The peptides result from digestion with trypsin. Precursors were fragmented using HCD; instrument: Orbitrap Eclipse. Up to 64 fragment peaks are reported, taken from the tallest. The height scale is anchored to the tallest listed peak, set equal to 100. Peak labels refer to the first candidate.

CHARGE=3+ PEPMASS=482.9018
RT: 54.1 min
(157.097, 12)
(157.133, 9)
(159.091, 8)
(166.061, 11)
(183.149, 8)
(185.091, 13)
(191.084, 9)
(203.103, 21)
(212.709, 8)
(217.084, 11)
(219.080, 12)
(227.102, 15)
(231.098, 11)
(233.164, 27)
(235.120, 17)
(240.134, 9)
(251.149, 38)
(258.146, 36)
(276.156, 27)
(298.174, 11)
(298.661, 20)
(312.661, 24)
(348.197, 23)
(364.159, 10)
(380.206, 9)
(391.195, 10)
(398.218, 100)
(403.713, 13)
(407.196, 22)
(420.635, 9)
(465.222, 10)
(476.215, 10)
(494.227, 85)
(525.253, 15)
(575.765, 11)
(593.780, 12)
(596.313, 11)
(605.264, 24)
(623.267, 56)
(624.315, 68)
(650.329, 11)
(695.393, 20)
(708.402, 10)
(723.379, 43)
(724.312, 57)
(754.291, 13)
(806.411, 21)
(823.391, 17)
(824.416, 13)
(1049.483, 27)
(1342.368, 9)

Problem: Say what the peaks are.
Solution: y2 276.16, y3 407.20, y4 494.23, y5 623.27, y6 724.31, y7 823.39, y9 1049.48, y9(2+) 525.25, y10(2+) 593.78, y11(2+) 650.33, b3 398.22, b5 624.32, b5(2+) 312.66, b6 723.38, b7 824.42, y2-H2O 258.15, y4-H2O 476.22, y5-H2O 605.26, b3-H2O 380.21, b7-H2O 806.41, b7-H2O(2+) 403.71, a2 233.16, internal-SM-CO 191.08, internal-TE-CO 203.10, internal-SM 219.08, internal-PE 227.10, internal-TE 231.10, internal-HP 235.12, internal-LH 251.15, internal-HPE 364.16

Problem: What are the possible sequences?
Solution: FLHPEVTESMEK
Conf.: 0.99
Close rivals: none

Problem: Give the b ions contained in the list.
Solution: b3, b5, b6 and b7.

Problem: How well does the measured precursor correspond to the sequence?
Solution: The computed m/z is 482.9026; the error is therefore -1.7 ppm.

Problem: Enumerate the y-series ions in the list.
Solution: y2, y3, y4, y5, y6, y7, y9, y10 and y11.

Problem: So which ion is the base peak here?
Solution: m/z 398.218: b3, the first 3 residues (FLH), charge 1+.